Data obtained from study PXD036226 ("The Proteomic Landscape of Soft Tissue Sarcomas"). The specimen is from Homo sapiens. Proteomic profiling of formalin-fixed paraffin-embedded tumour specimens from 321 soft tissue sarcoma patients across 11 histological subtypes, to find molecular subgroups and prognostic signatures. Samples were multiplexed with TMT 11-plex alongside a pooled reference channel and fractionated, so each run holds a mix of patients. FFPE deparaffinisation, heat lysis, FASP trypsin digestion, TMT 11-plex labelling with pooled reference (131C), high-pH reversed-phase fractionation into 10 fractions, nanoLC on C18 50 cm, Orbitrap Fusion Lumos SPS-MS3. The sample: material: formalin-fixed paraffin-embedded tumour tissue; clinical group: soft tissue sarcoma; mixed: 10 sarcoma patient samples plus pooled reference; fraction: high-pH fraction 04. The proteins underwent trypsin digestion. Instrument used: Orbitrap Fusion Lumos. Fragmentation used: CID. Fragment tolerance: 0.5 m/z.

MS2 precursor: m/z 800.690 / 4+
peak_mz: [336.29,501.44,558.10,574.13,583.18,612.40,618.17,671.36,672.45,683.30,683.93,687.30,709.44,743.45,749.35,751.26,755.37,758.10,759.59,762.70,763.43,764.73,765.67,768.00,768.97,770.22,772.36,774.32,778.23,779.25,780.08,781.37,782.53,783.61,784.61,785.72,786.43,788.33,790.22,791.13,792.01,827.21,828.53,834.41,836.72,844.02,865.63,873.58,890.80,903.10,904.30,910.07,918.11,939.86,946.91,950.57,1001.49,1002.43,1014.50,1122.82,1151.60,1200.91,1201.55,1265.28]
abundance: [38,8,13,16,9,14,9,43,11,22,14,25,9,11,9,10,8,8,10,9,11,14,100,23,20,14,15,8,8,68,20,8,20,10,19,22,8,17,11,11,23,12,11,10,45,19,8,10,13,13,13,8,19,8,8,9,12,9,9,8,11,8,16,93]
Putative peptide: (tmt)-IASFSQNC(cam)DIYPGK(tmt)DFVQPPTK(tmt) (90%)
Calculated monoisotopic mass: 3198.6992 Da | Share of listed intensity explained: 31% | Backbone bonds with an ion: 7 of 21 | Protein match: Kininogen-1 (KNG1, P01042) | Protein positions: 241-262 | Species: Homo sapiens
Peak assignments:
336.29: y4 2+
501.44: b3
671.36: y4
672.45: y4 iso1
759.59: y9 2+
764.73: b11 2+
781.37: y5-H2O
782.53: y5-NH3
783.61: y5-NH3 iso1
836.72: y11 2+
918.11: y12 2+
1151.60: b16 2+
1201.55: b17 2+
1265.28: b18 2+